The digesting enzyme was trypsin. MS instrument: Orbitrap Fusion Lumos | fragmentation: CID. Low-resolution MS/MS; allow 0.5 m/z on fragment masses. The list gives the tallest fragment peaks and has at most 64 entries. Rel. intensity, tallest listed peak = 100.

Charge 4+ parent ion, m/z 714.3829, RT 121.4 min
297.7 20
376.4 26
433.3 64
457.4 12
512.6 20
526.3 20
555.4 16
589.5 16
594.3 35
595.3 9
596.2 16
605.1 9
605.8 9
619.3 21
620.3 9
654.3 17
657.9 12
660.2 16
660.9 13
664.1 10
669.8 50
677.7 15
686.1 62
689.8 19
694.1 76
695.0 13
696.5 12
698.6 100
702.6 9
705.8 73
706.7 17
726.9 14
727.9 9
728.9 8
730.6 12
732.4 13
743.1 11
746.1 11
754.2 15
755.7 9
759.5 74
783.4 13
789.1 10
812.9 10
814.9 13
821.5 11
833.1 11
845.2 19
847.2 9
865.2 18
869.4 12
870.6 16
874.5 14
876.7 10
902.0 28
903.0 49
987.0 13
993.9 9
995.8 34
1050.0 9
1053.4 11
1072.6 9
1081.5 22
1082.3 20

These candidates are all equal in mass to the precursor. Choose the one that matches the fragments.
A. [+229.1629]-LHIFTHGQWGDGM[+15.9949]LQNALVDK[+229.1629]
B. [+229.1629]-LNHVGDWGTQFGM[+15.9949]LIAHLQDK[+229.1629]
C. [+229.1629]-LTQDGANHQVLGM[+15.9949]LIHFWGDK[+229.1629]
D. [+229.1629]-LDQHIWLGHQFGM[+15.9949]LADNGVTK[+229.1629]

Answer: B ([+229.1629]-LNHVGDWGTQFGM[+15.9949]LIAHLQDK[+229.1629]).

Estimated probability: 99%
Explained peaks:
* 619.3 = y3
* 732.4 = y4
* 869.4 = y5
* 686.1 = y10++
* 759.5 = y11++
* 903.0 = y14++
* 995.8 = y15++
* 1081.5 = y17++
* 457.4 = b2
* 594.3 = b3
* 297.7 = b3++
* 433.3 = b6++
* 526.3 = b7++
* 669.8 = b10++
* 743.1 = b11++
* 845.2 = b13++
* 595.3 = b3 M+1
* 620.3 = y3 M+1